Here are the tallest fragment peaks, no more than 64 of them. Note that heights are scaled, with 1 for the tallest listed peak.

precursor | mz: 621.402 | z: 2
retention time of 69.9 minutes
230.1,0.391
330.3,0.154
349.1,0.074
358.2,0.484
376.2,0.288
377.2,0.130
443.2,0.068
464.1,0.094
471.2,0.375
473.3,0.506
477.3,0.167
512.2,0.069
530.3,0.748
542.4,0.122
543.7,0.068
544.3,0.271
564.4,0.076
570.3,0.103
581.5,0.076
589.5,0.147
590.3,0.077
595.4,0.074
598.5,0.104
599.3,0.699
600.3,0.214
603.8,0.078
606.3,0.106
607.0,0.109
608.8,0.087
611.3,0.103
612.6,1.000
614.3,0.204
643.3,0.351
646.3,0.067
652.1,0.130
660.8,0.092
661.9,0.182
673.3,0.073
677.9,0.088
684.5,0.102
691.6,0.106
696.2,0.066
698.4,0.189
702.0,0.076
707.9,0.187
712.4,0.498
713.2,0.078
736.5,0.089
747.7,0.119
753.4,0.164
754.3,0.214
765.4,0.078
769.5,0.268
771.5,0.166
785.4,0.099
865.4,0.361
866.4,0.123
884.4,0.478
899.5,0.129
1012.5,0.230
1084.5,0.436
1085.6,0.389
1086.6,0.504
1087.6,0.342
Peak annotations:
376.2,y1
473.3,y2
530.3,y3
643.3,y4
771.5,y5
884.4,y6
358.2,b1
471.2,b2
599.3,b3
712.4,b4
769.5,b5
512.2,y3-H2O
753.4,y5-H2O
581.5,b3-H2O
330.3,a1
443.2,a2
612.6,p-H2O(2+)
600.3,b3 13C
Suggested sequence: [+229.1629]-QLQLGPK[+229.1629]
How sure: firm
Modifications: a TMT 6/10/11-plex tag on the N-terminus and a TMT 6/10/11-plex tag on K7; Monoisotopic mass: 1240.7909 Da; Intensity explained: 48%; Backbone bonds with an ion: 6 of 6; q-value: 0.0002; Residues the ladder does not order: none

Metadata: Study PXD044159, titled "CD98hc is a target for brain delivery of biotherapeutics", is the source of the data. Sample source (organism): Homo sapiens. Cleaved with trypsin. MS instrument: Orbitrap Fusion | fragmentation: CID. Expect fragment mass errors of up to 0.5 m/z.